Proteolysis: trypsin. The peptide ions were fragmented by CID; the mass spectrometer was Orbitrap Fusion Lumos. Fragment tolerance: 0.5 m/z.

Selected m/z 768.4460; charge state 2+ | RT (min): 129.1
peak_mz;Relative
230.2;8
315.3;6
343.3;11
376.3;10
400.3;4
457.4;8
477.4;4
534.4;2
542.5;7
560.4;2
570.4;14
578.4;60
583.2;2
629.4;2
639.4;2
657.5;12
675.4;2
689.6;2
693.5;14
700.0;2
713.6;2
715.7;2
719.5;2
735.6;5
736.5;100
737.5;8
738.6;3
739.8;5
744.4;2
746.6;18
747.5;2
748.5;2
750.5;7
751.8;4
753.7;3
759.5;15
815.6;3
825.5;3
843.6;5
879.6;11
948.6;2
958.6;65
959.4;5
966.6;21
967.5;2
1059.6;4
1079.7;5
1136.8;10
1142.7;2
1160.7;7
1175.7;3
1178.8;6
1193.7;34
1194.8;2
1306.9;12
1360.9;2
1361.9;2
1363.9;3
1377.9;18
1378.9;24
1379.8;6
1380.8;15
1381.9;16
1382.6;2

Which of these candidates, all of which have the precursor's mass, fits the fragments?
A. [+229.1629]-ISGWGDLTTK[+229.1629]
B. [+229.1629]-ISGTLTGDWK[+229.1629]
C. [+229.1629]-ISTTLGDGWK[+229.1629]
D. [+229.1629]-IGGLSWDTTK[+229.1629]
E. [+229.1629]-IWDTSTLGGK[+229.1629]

Answer: D
Matches among the b and y ions: 8 for A, 5 for B, 4 for C, 18 for D and 4 for E.

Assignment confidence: near certain
Annotation: 315.3: a1, 343.3: b1, 376.3: y1, 400.3: b2, 457.4: b3, 477.4: y2, 542.5: a4, 570.4: b4, 578.4: y3, 657.5: b5, 693.5: y4, 759.5: prec-H2O^2, 815.6: a6, 825.5: b6-H2O, 843.6: b6, 879.6: y5, 948.6: y6-H2O, 958.6: b7, 966.6: y6, 967.5: y6 iso1, 1059.6: b8, 1079.7: y7, 1136.8: y8, 1142.7: b9-H2O, 1160.7: b9, 1175.7: y9-H2O, 1193.7: y9, 1194.8: y9 iso1